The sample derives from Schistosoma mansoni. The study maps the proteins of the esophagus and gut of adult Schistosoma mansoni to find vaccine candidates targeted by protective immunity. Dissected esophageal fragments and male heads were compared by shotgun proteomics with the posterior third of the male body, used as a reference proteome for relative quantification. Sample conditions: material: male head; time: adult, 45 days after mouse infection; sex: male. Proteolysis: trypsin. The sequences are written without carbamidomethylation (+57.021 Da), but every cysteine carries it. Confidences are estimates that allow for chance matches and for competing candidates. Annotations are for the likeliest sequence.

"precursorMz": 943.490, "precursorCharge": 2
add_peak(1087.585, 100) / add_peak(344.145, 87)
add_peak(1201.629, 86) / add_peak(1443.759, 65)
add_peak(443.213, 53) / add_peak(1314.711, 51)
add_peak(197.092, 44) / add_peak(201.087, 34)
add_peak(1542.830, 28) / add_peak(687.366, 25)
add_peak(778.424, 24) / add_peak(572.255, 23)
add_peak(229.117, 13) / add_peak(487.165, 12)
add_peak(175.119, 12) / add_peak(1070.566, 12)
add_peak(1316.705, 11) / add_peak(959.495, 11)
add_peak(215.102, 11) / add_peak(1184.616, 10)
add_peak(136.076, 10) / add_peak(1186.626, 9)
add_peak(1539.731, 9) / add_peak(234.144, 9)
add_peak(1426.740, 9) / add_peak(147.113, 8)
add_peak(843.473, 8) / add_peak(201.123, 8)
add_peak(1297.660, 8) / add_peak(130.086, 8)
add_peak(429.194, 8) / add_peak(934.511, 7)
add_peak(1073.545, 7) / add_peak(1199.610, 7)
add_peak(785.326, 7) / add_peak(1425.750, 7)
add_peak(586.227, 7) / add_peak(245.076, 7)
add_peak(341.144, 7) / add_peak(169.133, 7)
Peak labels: {"147.113": "y(1) +K", "234.144": "y(2) +S", "687.366": "y(7)", "843.473": "y(8) +R", "1087.585": "y(10) +PF", "1201.629": "y(11) +N", "1314.711": "y(12) +I", "1443.759": "y(13) +E", "1542.830": "y(14) +V", "215.102": "b(2) +[+42.0106]-TA", "344.145": "b(3) +E", "443.213": "b(4) +V", "572.255": "b(5) +E", "1199.610": "b(10)", "1539.731": "b(14)", "130.086": "y(1)-NH3", "1070.566": "y(10)-NH3", "1184.616": "y(11)-NH3", "1425.750": "y(13)-H2O", "1426.740": "y(13)-NH3", "197.092": "b(2)-H2O", "201.087": "int AE", "201.123": "int LS", "229.117": "int EV", "341.144": "int PGGE", "429.194": "int AEVE"}
Sequence: [+42.0106]-TAEVEINPFRPGGELSK (0.99)
PTMs: acetylation on the N-terminus
Chemical formula: C83H132N22O28
Calculated mass: 1884.9581 Da
Intensity explained: 84%
Cleavages seen: 11 of 16
Protein: Uncharacterized protein (G4M005)
Protein's organism: Schistosoma mansoni
Observed mass: 1884.965 Da